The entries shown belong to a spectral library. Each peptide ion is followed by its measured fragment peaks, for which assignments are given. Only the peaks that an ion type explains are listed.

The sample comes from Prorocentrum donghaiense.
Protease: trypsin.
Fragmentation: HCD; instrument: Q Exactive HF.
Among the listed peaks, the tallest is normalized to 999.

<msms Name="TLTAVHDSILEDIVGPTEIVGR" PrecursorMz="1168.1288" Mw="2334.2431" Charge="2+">
<mzs>828.455 369.212 1397.760 927.524 1040.608 1284.676 387.223 738.376 1712.904 1597.876 1155.635 1849.976 771.436 623.349 110.071 215.138 232.140 253.093 825.408 298.175 925.484 920.483 938.494 1295.646 468.281 316.186 486.290 187.144 444.292 331.207 1051.576 175.119 1507.802 595.357 1510.844 1408.728 807.397 458.295 1180.619 605.340 1159.130 453.207 173.092 272.159 340.123 352.161 910.495 355.197 237.134 573.335</mzs>
<intensities>999 597 492 448 447 356 348 342 332 324 308 306 298 277 266 264 260 257 241 227 223 220 204 198 186 183 180 176 170 169 148 148 147 139 137 125 121 111 109 100 93 90 88 88 81 80 78 67 62 56</intensities>
<assignment>"y8" "b4-H2O" "y13" "y9" "y10" "y12" "b4" "b7" "y16" "y15" "y11" "y17" "y7" "b6" "imm. H" "b2" "y2" "int. HD" "b8" "b3-H2O" "y17(2+)" "b9-H2O" "b9" "b12" "b5-H2O" "b3" "b5" "a2" "y4" "y3" "b10" "y1" "b14" "a6" "y14" "b13" "b8-H2O" "a5" "b11" "b6-H2O" "precursor-H2O(2+)" "int. HDSI" "int. TA" "int. TAV" "int. HDS" "int. VHD" "y9-NH3" "int. VGPT" "int. VH" "y5"</assignment>
</msms>
Conf.: 0.99

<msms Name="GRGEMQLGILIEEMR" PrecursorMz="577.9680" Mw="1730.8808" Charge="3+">
<mzs>677.328 790.412 829.397 564.243 306.158 175.119 659.292 942.482 104.053 960.514 102.055 435.200 101.071 158.092 903.491 289.131 801.399 772.376</mzs>
<intensities>999 934 873 838 596 571 483 402 386 335 330 313 248 169 149 125 124 119</intensities>
<assignment>"y5" "y6" "b8" "y4" "y2" "y1" "b6" "b9" "imm. M" "y8" "imm. E" "y3" "imm. Q" "y1-NH3" "y7" "y2-NH3" "a8" "b7"</assignment>
</msms>
Conf.: 0.99

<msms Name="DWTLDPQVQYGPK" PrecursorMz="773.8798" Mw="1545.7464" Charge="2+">
<mzs>916.486 274.119 302.112 385.146 187.144 1031.513 464.250 159.092 403.162 226.118 284.102 592.308 215.138 136.075 101.071 155.081 301.187 691.378 147.113 330.165 244.164 1144.607 325.188 129.101</mzs>
<intensities>999 634 607 407 311 306 260 234 225 216 125 111 79 76 75 75 74 70 70 66 65 60 53 51</intensities>
<assignment>"y8" "a2" "b2" "b3-H2O" "int. TL-CO" "y9" "y4" "imm. W" "b3" "int. PQ" "b2-H2O" "y5" "int. TL" "imm. Y" "imm. Q" "int. GP" "y3" "y6" "y1" "int. TLD" "y2" "y10" "int. PQV" "y1-H2O"</assignment>
</msms>
Conf.: 0.99

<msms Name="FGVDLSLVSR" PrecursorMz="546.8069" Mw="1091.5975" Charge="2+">
<mzs>120.081 789.445 205.097 561.334 674.418 945.532 129.102 175.119 201.123 229.118 177.102 888.516 474.302 419.192 361.219 262.150 173.128 272.124 215.102 183.113 304.164 245.125 158.091 157.096 187.107</mzs>
<intensities>999 415 320 312 232 174 163 145 142 126 119 83 78 63 61 59 58 53 48 45 40 40 35 34 31</intensities>
<assignment>"imm. F" "y7" "b2" "y5" "y6" "y9" "int. GV-CO" "y1" "int. LS" "int. DL" "a2" "y8" "y4" "b4" "y3" "y2" "int. LS-CO" "int. GVD" "int. VD" "int. LS-H2O" "b3" "y2-NH3" "y1-NH3" "int. GV" "int. VS"</assignment>
</msms>
Conf.: 0.99

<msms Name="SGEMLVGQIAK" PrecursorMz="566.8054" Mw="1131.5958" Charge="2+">
<mzs>274.101 129.102 516.313 615.383 145.060 147.112 102.055 674.327 728.467 104.053 246.104 130.086 218.150 285.155 201.123 859.511 405.144 117.066 331.234 299.171 101.071 398.240 313.186</mzs>
<intensities>999 697 681 611 566 546 528 490 403 389 374 339 307 275 246 224 198 189 183 178 168 147 141</intensities>
<assignment>"b3" "y1-H2O" "y5" "y6" "b2" "y1" "imm. E" "b7" "y7" "imm. M" "a3" "y1-NH3" "y2" "int. VGQ" "y2-NH3" "y8" "b4" "a2" "y3" "int. GQI" "imm. Q" "int. LVGQ" "int. QIA"</assignment>
</msms>
Conf.: 0.99

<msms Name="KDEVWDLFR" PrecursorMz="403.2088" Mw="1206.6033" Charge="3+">
<mzs>159.091 120.081 550.297 435.270 322.186 175.119 244.129 187.087 305.160 201.123 472.237 444.245 158.092 373.172 226.118 245.076 229.118 532.289 454.229 355.161 773.337 101.108 227.102 261.158 736.378 233.163</mzs>
<intensities>999 802 441 400 361 354 212 195 117 113 110 88 73 70 62 59 58 55 33 33 32 26 21 21 20 19</intensities>
<assignment>"imm. W" "imm. F" "y4" "y3" "y2" "y1" "b2" "b3(2+)" "y2-NH3" "int. EV-CO" "b4" "a4" "y1-NH3" "b3" "b2-H2O" "int. DE" "int. EV" "y4-H2O" "b4-H2O" "b3-H2O" "b6" "a1" "b2-NH3" "int. LF" "y5" "int. LF-CO"</assignment>
</msms>
Conf.: 0.99